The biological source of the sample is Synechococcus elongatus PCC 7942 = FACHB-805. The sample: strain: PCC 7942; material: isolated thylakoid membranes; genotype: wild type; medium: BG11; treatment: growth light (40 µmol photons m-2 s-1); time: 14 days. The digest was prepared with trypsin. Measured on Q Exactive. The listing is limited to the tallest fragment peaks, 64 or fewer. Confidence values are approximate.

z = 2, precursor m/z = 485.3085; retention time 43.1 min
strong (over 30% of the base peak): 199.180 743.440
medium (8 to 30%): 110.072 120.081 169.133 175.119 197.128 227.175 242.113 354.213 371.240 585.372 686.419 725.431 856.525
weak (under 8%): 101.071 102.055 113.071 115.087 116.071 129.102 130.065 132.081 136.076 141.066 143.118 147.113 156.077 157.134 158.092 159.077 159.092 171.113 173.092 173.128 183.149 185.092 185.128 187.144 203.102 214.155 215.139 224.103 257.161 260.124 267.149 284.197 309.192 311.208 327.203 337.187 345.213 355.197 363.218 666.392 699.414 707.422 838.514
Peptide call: ILGTTIPVR (99%)
Modified residues: none
Calculated mass: 968.6019 Da
Share of listed intensity explained: 76%
Bond coverage: 6 of 8
Neutral mass: 968.602 Da
Termini: one end was not made by the enzyme
Order taken from the database: T5-I6, P7-V8
Ion assignments:
141.07: internal GT-18
143.12: internal LG-28
158.09: y1-17
159.08: internal GT
169.13: internal PV-28
171.11: internal LG
175.12: y1
185.09: internal TT-18
187.14: internal TI-28
197.13: internal PV
199.18: a2
203.10: internal TT
215.14: internal TI
227.18: b2
242.11: internal GTT-18
257.16: y2-17
260.12: internal GTT
284.20: b3
354.21: y3-17
363.22: y7-18^2+
371.24: y3
585.37: y5
686.42: y6
725.43: y7-18
743.44: y7
838.51: y8-18
856.53: y8